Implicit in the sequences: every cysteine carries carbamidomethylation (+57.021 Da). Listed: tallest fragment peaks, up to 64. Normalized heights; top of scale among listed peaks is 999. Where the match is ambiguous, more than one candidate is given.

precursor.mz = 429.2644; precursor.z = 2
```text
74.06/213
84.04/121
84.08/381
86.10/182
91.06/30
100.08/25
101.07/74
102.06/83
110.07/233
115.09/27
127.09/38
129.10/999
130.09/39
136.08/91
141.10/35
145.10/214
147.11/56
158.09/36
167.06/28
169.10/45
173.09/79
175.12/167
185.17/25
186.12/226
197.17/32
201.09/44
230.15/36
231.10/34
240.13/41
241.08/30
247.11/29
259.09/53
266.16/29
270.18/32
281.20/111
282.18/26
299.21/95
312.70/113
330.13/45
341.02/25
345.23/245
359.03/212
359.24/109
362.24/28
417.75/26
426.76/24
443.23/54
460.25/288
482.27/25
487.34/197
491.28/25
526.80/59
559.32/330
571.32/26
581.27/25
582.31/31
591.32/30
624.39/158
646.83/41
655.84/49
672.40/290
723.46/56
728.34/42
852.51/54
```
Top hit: GKLVN[+0.9840]GLR
Posterior probability: 0.99
Modified residues: deamidation on N5 | Monoisotopic mass: 856.5131 Da | Intensity explained: 37% | Cleavages seen: 5 of 7 | Measured neutral mass: 856.514 Da | Stretches of unproven order: G1-K2, G6-L7
Fragment ions: 84.08 -> imm K-NH3, 86.10 -> imm L/I, 158.09 -> y1-NH3, 169.10 -> b2-NH3, 175.12 -> y1, 186.12 -> b2, 281.20 -> b3-H2O, 282.18 -> b3-NH3, 299.21 -> b3, 345.23 -> y3, 443.23 -> y4-NH3, 460.25 -> y4, 559.32 -> y5, 672.40 -> y6

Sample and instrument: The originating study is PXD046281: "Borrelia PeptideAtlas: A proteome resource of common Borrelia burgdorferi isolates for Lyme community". Biological source: Borreliella burgdorferi. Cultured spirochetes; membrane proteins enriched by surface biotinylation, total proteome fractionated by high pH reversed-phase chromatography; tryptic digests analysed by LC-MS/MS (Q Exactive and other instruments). Conditions of this sample: run type: fraction series; strain: B31-5A4; extract: total proteome, high pH reversed-phase fractionation; fraction: fraction 3.